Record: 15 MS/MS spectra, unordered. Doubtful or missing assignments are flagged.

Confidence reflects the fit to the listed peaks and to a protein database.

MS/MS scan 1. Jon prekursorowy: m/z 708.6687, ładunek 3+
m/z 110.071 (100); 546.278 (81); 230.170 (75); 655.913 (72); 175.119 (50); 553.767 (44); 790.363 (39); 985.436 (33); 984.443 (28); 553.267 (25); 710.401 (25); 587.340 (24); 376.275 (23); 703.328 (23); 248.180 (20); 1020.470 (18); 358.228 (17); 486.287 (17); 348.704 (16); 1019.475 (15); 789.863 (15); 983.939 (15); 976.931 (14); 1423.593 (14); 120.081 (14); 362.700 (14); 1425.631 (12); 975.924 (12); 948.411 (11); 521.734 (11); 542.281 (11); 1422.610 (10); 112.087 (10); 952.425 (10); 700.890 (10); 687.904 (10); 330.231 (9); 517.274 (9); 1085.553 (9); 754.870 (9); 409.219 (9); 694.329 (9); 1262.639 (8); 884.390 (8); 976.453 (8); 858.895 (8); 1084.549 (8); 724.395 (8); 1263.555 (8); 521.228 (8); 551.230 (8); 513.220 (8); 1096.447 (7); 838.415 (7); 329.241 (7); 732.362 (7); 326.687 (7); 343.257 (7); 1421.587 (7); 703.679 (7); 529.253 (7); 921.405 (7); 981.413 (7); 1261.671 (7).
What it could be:
#1 [TMT6plex]-QQTHMLDVMQDHFSR plus a sodium ion in place of a proton (+21.982 Da), site not determined - probable
Precursor neutral mass: 2122.984 Da
Matched peaks:
- 110.071: imm(H)
- 112.087: imm(R-NH3)
- 120.081: imm(F)
- 175.119: y1+
- 230.170: whole tag
- 330.231: a1+
- 358.228: b1+
- 362.700: b4++
- 409.219: y3+
- 486.287: b2+
- 529.253: y4-NH3+
- 546.278: y4+
- 553.267: b7++
- 587.340: b3+
- 724.395: b4+
- 789.863: b11++
- 838.415: b5-NH3+
- 1019.475: y8+
- 1020.470: y8+ isotope

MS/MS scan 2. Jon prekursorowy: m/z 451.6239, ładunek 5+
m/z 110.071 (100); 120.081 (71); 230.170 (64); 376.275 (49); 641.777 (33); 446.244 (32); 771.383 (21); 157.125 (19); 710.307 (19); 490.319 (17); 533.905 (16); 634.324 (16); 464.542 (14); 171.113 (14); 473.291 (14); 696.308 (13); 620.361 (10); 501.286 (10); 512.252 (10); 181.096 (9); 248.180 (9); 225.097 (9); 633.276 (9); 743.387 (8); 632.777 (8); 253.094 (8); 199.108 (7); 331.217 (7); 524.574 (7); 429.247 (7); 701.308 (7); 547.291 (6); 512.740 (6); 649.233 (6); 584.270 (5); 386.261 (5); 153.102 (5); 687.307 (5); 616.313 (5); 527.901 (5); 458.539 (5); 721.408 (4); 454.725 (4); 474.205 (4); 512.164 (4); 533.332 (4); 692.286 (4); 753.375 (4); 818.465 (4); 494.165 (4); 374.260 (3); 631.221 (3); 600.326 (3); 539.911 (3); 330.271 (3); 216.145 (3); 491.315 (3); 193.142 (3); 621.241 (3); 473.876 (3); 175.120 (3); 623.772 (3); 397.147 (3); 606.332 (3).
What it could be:
#1 [TMT6plex]-TDTSHH[Oxidation]DQDHPTFNK[TMT6plex] - uncertain
#2 [TMT6plex]-TDTSHHDQDH[Oxidation]PTFNK[TMT6plex] - outside chance
These differ only in where the modification sits.
Precursor neutral mass: 2253.083 Da
Matched peaks, taking the likeliest candidate:
- 110.071: imm(H)
- 120.081: imm(F)
- 171.113: internal-PT-CO
- 181.096: internal-PT-H2O
- 199.108: internal-PT
- 225.097: internal-SH
- 230.170: whole tag
- 253.094: internal-DH
- 331.217: b1+
- 376.275: y1+
- 397.147: internal-H[Oxidation]DQ
- 446.244: b2+
- 473.291: y2-NH3+
- 473.876: b10+++
- 490.319: y2+
- 539.911: b12+++
- 547.291: b3+
- 584.270: b8++
- 606.332: a4+
- 616.313: b4-H2O+
- 620.361: y3-NH3+
- 632.777: b9-H2O++
- 633.276: b9-H2O++ isotope
- 634.324: b4+
- 641.777: b9++
- 701.308: b10-H2O++
- 710.307: b10++
- 721.408: y4-NH3+
- 743.387: a5+
- 753.375: b5-H2O+
- 771.383: b5+
- 818.465: y5-NH3+

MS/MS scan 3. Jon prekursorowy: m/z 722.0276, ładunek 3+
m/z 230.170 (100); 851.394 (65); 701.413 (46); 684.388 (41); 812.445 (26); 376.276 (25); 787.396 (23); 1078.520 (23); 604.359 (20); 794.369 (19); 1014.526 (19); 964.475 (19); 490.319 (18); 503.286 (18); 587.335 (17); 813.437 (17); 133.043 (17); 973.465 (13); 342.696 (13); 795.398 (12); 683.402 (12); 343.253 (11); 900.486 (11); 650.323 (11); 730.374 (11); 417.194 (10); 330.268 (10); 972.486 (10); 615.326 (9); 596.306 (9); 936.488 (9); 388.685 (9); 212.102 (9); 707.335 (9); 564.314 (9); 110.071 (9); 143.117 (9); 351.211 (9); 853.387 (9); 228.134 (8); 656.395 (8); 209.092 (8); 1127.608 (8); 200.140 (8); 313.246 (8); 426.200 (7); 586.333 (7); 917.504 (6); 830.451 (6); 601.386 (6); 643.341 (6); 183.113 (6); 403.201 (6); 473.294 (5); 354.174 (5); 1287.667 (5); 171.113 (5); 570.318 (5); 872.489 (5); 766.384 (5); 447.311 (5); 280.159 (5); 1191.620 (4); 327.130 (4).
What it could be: no confident match
Precursor neutral mass: 2163.061 Da

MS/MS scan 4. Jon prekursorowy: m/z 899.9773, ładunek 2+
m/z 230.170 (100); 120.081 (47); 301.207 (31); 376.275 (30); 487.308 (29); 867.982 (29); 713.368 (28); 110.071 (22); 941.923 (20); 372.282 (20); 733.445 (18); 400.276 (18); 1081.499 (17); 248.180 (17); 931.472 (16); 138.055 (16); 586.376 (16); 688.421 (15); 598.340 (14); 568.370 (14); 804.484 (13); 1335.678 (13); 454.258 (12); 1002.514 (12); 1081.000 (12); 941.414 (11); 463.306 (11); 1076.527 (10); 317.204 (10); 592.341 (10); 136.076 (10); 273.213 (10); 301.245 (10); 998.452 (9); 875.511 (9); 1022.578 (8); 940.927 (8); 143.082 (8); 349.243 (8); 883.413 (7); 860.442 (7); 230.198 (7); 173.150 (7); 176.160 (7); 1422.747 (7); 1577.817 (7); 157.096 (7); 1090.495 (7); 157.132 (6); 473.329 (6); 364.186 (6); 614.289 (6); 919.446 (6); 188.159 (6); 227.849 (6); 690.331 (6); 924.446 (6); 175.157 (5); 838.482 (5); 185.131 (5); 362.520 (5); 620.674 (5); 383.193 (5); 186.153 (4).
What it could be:
#1 [TMT6plex]-AVM[Oxidation]DDFAAFVE[Dehydrated]K[TMT6plex] - probable
Mods: a TMT 6/10/11-plex tag on the N-terminus, oxidation on M3, dehydration on E11 and a TMT 6/10/11-plex tag on K12
Explained intensity: 56%
Precursor neutral mass: 1797.940 Da
Matched peaks:
- 120.081: imm(F)
- 230.170: whole tag
- 273.213: a1+
- 301.207: b1+
- 372.282: a2+
- 376.275: y1+
- 400.276: b2+
- 487.308: y2+
- 568.370: y3-H2O+
- 586.376: y3+
- 598.340: b4-CH4SO+
- 713.368: b5-CH4SO+
- 733.445: y4+
- 804.484: y5+
- 867.982: p-CH4SO++
- 875.511: y6+
- 924.446: b6+
- 931.472: b7-CH4SO+
- 1002.514: b8-CH4SO+
- 1022.578: y7+
- 1335.678: y10-CH4SO+

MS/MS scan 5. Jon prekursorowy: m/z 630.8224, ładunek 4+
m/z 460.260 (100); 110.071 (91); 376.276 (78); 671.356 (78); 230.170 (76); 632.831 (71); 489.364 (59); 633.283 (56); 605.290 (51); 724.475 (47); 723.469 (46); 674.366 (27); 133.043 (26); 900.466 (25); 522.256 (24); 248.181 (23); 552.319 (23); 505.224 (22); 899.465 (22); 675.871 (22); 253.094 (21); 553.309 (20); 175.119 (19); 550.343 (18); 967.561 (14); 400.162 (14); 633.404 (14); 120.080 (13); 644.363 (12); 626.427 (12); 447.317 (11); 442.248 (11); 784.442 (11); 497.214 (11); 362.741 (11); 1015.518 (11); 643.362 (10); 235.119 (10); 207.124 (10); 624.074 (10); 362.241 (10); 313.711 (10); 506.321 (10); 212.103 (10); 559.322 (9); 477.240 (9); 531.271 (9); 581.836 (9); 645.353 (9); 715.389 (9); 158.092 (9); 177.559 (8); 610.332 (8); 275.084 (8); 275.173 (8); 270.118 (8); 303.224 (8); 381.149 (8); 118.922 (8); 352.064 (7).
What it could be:
#1 [TMT6plex]-TQ[Deamidated]PNLDNC[Carbamidomethyl]PFHDQPHLK[TMT6plex] - probable
Mods: a TMT 6/10/11-plex tag on the N-terminus, deamidation on Q2, carbamidomethylation on C8 and a TMT 6/10/11-plex tag on K17
Explained intensity: 58%
Precursor neutral mass: 2519.260 Da
Matched peaks:
- 110.071: imm(H)
- 120.080: imm(F)
- 133.043: imm(C(cam))
- 207.124: internal-PH-CO
- 212.103: internal-PN
- 230.170: whole tag
- 235.119: internal-PH
- 253.094: internal-HD
- 303.224: a1+
- 313.711: y3++
- 362.241: y4++
- 376.276: y1+
- 381.149: internal-HDQ
- 400.162: internal-FHD
- 442.248: b2-H2O+
- 460.260: b2+
- 489.364: y2+
- 497.214: internal-PFHD
- 552.319: y7++
- 626.427: y3+
- 643.362: a4+
- 671.356: b4+
- 674.366: y9++
- 723.469: y4+
- 784.442: b5+
- 899.465: b6+
- 900.466: b6+ isotope

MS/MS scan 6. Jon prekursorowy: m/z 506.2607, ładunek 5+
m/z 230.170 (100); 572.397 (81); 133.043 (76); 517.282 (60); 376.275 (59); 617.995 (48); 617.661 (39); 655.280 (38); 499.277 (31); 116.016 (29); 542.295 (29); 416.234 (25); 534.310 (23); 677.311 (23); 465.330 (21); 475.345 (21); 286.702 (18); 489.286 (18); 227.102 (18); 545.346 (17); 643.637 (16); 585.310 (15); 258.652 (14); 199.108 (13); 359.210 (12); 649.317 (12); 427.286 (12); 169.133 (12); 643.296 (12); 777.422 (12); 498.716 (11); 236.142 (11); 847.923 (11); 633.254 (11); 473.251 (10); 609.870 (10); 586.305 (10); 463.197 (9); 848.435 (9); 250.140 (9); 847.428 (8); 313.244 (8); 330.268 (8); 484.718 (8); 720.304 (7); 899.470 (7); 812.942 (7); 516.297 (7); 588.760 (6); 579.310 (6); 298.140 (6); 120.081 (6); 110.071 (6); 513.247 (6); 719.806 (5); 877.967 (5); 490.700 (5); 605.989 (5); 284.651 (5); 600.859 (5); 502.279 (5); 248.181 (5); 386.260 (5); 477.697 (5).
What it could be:
#1 [TMT6plex]-EGTC[Carbamidomethyl]PEAPTDEC[Carbamidomethyl]K[TMT6plex]PVK[TMT6plex] with a sodium ion in place of a proton (+21.982 Da) (unlocalised) - probable
Precursor neutral mass: 2526.267 Da
Matched peaks:
- 133.043: imm(C(cam))
- 199.108: internal-PT
- 227.102: internal-PE
- 230.170: whole tag
- 286.702: y3++
- 298.140: internal-PEA
- 359.210: b1+
- 376.275: y1+
- 416.234: b2+
- 465.330: y4++
- 475.345: y2+
- 489.286: a3+
- 517.282: b3+
- 542.295: y10+++
- 545.346: y5++
- 572.397: y3+
- 585.310: y11+++
- 600.859: y6-H2O++
- 609.870: y6++
- 617.661: y12+++
- 617.995: y12+++ isotope
- 649.317: a4+
- 677.311: b4+
- 777.422: y9++
- 812.942: y10++

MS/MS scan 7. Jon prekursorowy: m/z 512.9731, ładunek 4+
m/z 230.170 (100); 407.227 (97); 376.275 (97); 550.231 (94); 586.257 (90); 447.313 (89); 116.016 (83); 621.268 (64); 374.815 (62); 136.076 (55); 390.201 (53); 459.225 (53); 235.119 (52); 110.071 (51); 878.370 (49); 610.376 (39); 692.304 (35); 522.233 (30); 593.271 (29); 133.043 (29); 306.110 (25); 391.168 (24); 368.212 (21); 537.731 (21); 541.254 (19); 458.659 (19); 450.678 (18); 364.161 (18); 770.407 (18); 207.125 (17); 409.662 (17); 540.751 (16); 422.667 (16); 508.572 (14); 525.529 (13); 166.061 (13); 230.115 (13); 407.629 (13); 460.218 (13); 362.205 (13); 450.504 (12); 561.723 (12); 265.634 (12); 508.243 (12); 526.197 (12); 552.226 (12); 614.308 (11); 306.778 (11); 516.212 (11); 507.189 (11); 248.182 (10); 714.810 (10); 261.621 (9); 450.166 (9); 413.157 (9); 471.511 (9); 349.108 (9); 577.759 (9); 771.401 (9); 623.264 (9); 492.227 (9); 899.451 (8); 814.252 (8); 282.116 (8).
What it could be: no confident match
Precursor neutral mass: 2047.863 Da

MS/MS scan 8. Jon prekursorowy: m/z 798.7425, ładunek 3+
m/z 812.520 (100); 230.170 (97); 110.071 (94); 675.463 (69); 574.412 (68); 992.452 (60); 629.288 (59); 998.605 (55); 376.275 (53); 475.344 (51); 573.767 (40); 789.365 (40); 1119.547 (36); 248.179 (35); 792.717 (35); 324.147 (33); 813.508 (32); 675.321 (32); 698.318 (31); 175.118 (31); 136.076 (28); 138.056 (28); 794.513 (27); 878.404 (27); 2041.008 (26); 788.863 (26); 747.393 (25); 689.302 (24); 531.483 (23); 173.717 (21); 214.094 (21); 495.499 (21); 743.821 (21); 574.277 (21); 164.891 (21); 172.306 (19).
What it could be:
#1 [TMT6plex]-MEVC[Carbamidomethyl]ENHQHWHTVVK[TMT6plex] with an M+2 precursor - secure
Mods: a TMT 6/10/11-plex tag on the N-terminus, carbamidomethylation on C4 and a TMT 6/10/11-plex tag on K15
Explained intensity: 57%
Precursor neutral mass: 2393.206 Da (M+2 peak)
Matched peaks:
- 110.071: imm(H)
- 230.170: whole tag
- 324.147: internal-HW
- 376.275: y1+
- 475.344: y2+
- 574.412: y3+
- 629.288: b8++
- 675.463: y4+
- 689.302: b9-NH3++
- 794.513: y5-H2O+
- 812.520: y5+
- 878.404: b5+
- 992.452: b6+
- 998.605: y6+

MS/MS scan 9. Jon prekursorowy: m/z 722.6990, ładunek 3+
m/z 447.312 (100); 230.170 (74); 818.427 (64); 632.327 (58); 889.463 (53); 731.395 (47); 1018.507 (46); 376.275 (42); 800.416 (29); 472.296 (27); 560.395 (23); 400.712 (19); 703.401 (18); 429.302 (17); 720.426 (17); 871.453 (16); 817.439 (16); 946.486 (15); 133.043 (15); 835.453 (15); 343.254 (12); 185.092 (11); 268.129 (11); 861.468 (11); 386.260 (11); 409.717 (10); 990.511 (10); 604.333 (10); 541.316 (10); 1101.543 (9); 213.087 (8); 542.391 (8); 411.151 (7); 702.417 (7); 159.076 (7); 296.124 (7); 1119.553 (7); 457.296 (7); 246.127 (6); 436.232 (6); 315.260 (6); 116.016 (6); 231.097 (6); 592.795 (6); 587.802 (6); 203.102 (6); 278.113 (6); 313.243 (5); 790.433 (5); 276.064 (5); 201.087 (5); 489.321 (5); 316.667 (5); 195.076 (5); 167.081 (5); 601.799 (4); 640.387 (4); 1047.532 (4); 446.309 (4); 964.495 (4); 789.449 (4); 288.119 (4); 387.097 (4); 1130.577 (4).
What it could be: no confident match
Precursor neutral mass: 2165.075 Da

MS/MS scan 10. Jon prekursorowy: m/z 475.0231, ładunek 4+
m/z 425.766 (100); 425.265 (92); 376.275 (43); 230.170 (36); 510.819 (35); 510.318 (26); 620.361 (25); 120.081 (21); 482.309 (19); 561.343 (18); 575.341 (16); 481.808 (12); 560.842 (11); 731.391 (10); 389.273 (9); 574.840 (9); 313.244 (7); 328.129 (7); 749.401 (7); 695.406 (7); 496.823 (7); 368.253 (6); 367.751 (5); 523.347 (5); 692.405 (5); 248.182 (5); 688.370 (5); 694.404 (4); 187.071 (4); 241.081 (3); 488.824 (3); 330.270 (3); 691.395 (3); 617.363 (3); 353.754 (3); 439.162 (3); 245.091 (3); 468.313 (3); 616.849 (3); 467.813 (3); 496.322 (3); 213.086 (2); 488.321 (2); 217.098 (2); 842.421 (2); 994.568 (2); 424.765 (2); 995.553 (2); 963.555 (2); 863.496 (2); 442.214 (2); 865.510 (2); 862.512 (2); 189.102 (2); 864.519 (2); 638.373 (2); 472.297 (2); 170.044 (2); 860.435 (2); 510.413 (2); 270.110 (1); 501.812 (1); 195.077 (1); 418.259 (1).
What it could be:
#1 [TMT6plex]-FK[TMT6plex]DLGEEN[Ammonia-loss]FK[TMT6plex] - favoured
Precursor neutral mass: 1896.063 Da
Matched peaks:
- 120.081: imm(F)
- 187.071: internal-GE
- 217.098: internal-N[Ammonia-loss]F-CO
- 230.170: whole tag
- 245.091: internal-N[Ammonia-loss]F
- 367.751: b2++
- 376.275: y1+
- 425.265: b3++
- 425.766: b3++ isotope
- 481.808: b4++
- 510.318: b5++
- 523.347: y2+
- 574.840: b6++
- 620.361: y3+
- 731.391: y4-H2O+
- 749.401: y4+
- 860.435: y5-H2O+

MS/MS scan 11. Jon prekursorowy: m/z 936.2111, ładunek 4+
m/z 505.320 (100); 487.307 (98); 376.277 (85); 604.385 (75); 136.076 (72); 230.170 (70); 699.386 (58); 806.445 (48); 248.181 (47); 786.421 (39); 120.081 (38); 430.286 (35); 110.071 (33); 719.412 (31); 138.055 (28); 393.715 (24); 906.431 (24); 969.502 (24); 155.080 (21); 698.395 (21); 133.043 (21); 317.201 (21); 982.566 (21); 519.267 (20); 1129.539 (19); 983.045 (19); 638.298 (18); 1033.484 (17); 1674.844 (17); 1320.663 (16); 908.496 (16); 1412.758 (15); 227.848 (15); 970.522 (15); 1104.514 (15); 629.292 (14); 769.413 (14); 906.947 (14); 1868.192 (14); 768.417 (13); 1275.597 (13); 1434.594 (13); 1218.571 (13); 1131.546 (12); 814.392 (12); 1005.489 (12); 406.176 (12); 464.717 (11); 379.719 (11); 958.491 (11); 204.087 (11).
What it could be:
#1 [TMT6plex]-SLGPN[Deamidated]SC[Carbamidomethyl]SANGPGLYLIHGPNLYC[Carbamidomethyl]YSDVEK[TMT6plex] - probable
Mods: a TMT 6/10/11-plex tag on the N-terminus, deamidation on N5, carbamidomethylation on C7, carbamidomethylation on C24 and a TMT 6/10/11-plex tag on K30
Explained intensity: 66%
Precursor neutral mass: 3740.815 Da
Matched peaks:
- 110.071: imm(H)
- 133.043: imm(C(cam))
- 136.076: imm(Y)
- 155.080: internal-GP
- 230.170: whole tag
- 317.201: b1+
- 376.277: y1+
- 430.286: b2+
- 487.307: b3+
- 505.320: y2+
- 604.385: y3+
- 638.298: y8-NH3++
- 699.386: b5+
- 719.412: y4+
- 768.417: b6-H2O+
- 786.421: b6+
- 806.445: y5+
- 969.502: y6+
- 1005.489: a8+
- 1033.484: b8+
- 1104.514: b9+
- 1129.539: y7+
- 1218.571: b10+
- 1275.597: b11+

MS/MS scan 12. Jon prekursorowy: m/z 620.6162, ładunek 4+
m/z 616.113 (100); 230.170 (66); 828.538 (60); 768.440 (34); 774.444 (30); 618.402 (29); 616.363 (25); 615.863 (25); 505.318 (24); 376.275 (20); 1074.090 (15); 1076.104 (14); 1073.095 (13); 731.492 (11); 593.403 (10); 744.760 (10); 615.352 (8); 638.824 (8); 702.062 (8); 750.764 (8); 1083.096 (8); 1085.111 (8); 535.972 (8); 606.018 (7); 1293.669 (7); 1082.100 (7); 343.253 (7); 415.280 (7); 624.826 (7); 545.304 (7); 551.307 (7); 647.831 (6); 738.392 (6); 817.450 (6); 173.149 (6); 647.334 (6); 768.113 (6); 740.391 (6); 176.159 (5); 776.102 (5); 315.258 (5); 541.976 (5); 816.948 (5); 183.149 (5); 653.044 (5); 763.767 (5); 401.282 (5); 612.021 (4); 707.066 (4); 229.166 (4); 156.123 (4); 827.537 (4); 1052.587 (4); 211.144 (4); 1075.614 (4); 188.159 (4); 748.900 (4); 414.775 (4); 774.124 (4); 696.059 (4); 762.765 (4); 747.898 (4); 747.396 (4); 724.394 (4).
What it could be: unknown
Precursor neutral mass: 2478.436 Da

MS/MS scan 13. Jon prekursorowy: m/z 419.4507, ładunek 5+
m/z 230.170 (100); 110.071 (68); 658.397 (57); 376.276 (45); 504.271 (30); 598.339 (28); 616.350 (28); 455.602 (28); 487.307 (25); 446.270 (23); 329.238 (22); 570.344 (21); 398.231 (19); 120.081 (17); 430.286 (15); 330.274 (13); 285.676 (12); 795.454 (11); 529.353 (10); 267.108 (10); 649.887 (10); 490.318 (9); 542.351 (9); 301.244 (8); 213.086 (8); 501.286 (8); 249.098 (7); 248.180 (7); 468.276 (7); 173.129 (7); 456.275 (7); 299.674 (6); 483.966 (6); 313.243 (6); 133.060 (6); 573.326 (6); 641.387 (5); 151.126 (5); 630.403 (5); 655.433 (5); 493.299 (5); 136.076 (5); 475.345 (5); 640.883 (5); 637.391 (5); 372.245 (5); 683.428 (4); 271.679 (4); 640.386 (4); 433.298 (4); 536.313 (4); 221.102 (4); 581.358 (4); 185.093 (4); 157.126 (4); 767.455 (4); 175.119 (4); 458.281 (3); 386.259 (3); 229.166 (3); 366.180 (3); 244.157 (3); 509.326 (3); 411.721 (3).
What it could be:
#1 [TMT6plex]-VTVEHPDK[TMT6plex]LEE[Dehydrated]K[TMT6plex] - probable
Mods: a TMT 6/10/11-plex tag on the N-terminus, a TMT 6/10/11-plex tag on K8, dehydration on E11 and a TMT 6/10/11-plex tag on K12
Explained intensity: 75%
Precursor neutral mass: 2092.217 Da
Matched peaks:
- 110.071: imm(H)
- 185.093: internal-PD-CO
- 213.086: internal-PD
- 230.170: whole tag
- 244.157: y2++
- 249.098: internal-EH-H2O
- 267.108: internal-EH
- 299.674: y3-H2O++
- 301.244: a1+
- 329.238: b1+
- 366.180: internal-VEH
- 376.276: y1+
- 398.231: b5++
- 430.286: b2+
- 455.602: b8+++
- 487.307: y2+
- 493.299: b9+++
- 504.271: b7++
- 529.353: b3+
- 536.313: b10+++
- 570.344: internal-PDK[TMT6plex]
- 573.326: b11+++
- 598.339: y3-H2O+
- 616.350: y3+
- 630.403: a4+
- 640.386: b4-H2O+
- 640.883: y7-H2O++
- 641.387: y7-H2O++ isotope
- 649.887: y7++
- 658.397: b4+
- 683.428: internal-PDK[TMT6plex]L
- 767.455: a5+
- 795.454: b5+

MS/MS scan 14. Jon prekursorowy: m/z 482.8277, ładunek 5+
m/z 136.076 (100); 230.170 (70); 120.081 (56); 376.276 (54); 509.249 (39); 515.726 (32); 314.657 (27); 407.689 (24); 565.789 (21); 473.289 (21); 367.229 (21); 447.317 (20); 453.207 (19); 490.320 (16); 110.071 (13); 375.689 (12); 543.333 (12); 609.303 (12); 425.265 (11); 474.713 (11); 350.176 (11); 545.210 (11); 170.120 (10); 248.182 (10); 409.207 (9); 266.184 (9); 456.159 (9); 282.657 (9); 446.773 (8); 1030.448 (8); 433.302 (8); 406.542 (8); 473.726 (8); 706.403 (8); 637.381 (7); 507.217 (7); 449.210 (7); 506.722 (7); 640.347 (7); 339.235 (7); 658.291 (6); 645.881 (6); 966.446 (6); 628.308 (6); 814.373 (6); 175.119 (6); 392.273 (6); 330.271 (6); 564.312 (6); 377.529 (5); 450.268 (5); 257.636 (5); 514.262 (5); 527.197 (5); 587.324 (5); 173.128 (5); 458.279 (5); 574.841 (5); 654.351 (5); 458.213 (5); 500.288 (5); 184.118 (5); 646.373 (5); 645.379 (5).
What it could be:
#1 [TMT6plex]-HM[Oxidation]NADTDYSIAEAAFNK[TMT6plex], carrying a calcium ion in place of two protons (+37.947 Da) at an undetermined site - probable
Precursor neutral mass: 2409.102 Da
Matched peaks:
- 110.071: imm(H)
- 120.081: imm(F)
- 136.076: imm(Y)
- 184.118: b1++
- 230.170: whole tag
- 257.636: b2++
- 314.657: b3++
- 339.235: a1+
- 350.176: b4++
- 367.229: b1+
- 376.276: y1+
- 407.689: b5++
- 449.210: b6-H2O++
- 450.268: b2-CH4SO+
- 458.213: b6++
- 473.289: y2-NH3+
- 473.726: y6++
- 490.320: y2+
- 506.722: b7-H2O++
- 507.217: b7-NH3++
- 509.249: y7++
- 514.262: b2+
- 515.726: b7++
- 564.312: b3-CH4SO+
- 565.789: y8++
- 609.303: y9++
- 628.308: b3+
- 637.381: y3+
- 814.373: b5+
- 966.446: b7-CH4SO+
- 1030.448: b7+

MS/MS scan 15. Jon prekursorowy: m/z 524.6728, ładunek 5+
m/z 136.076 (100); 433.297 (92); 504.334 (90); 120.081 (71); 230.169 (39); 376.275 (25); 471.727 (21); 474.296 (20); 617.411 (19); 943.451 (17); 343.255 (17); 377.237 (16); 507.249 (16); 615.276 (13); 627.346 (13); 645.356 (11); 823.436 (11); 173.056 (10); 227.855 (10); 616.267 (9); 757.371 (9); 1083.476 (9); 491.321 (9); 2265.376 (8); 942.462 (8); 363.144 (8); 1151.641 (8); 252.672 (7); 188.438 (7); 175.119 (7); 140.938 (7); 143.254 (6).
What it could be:
#1 [TMT6plex]-IMNGEADAMSLDGGFVYIAGK[TMT6plex] with an M+2 precursor - uncertain
#2 [TMT6plex]-IMN[Deamidated]GEADAMSLDGGFVYIAGK[TMT6plex] with an M+1 precursor - outside chance
Deamidation and a 13C precursor both add about 1 Da.
Precursor neutral mass: 2618.328 Da (M+2 peak)
Matched peaks, taking the likeliest candidate:
- 120.081: imm(F)
- 136.076: imm(Y)
- 173.056: internal-DG
- 230.169: whole tag
- 252.672: y3++
- 343.255: b1+
- 376.275: y1+
- 433.297: y2+
- 474.296: b2+
- 504.334: y3+
- 617.411: y4+
- 627.346: b4-H2O+
- 645.356: b4+
- 757.371: b5-NH3+
- 942.462: b7-H2O+
- 943.451: b7-NH3+

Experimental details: The biological source of the sample is Homo sapiens. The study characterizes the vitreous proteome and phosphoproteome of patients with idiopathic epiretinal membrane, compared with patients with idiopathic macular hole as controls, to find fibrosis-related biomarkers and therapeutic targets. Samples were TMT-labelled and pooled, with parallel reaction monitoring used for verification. Vitreous lysed with protease and phosphatase inhibitors, acetone-precipitated, trypsin-digested, TMT-labelled, high-pH RP fractionated into 9 fractions, IMAC phosphopeptide enrichment; nanoLC-MS/MS on Orbitrap Exploris 480 with FAIMS, DDA HCD. Sample conditions: material: vitreous humor. The enzyme used for digestion was trypsin. Fragmentation was carried out by HCD, with Orbitrap Exploris 480 as the instrument.